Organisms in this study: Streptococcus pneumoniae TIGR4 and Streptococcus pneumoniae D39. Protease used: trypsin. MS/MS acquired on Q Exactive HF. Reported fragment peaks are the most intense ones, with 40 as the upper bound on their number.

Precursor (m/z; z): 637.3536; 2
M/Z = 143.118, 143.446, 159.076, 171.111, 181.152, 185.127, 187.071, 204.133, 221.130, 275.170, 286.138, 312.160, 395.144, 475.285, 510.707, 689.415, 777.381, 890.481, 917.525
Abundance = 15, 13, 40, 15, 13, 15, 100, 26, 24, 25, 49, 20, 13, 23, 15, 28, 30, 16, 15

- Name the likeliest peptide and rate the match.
  GEVADLTISLAGK (0.99)

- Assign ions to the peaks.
  143.12 = internal-VA-CO, 159.08 = a(2), 171.11 = internal-VA, 185.13 = internal-LA, 187.07 = b(2), 204.13 = y(2), 275.17 = y(3), 286.14 = b(3), 475.29 = y(5), 689.42 = y(7), 917.53 = y(9)

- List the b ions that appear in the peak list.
  b2 and b3.

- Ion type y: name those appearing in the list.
  y2, y3, y5, y7 and y9.

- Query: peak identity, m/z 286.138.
  For m/z 286.138, the assignment is b(3): the first 3 residues (GEV), charge 1+.

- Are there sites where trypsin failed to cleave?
  Missed cleavages: none.